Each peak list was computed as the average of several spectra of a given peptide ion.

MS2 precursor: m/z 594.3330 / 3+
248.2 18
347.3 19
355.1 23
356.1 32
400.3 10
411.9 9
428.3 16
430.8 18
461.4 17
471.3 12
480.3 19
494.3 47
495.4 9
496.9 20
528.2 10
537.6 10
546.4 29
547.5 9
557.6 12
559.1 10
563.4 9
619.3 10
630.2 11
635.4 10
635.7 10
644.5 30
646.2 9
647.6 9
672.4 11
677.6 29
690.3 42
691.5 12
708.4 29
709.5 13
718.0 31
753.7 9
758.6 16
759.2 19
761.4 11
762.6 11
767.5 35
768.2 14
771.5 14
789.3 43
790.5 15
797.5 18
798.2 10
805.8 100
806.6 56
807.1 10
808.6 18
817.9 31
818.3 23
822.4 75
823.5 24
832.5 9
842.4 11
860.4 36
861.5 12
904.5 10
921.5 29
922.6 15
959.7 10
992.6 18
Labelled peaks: 248.2 (y2 +TK), 347.3 (y3 +V), 494.3 (y4 +F), 708.4 (y6 +DV), 822.4 (y7 +N), 411.9 (y7^2), 921.5 (y8 +V), 461.4 (y8^2), 992.6 (y9 +A), 496.9 (y9^2), 546.4 (y10^2 +V), 677.6 (y12^2 +YV), 762.6 (y14^2 +GI), 805.8 (y15^2 +S), 428.3 (b5), 690.3 (b7 +YV), 789.3 (b8 +V), 860.4 (b9 +A), 430.8 (b9^2), 959.7 (b10 +V), 480.3 (b10^2), 644.5 (b13^2 +NDV), 718.0 (b14^2 +F), 767.5 (b15^2 +V), 817.9 (b16^2 +T), 672.4 (b7-H2O), 495.4 (y4+i), 709.5 (y6+i), 823.5 (y7+i), 861.5 (b9+i), 922.6 (y8+i)
Top candidate: GISGIYVVAVNDVFVTK (very strong, 99%)
PTMs: none
Chemical formula: C83H133N19O24
Protein match: Peroxisomal membrane associated protein 20 (pmp20, O14313)
Residues: 61-77
Species: Schizosaccharomyces pombe

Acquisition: The biological source of the sample is Schizosaccharomyces pombe. Fragmentation by CID. Fragment m/z values are accurate only to about 0.5.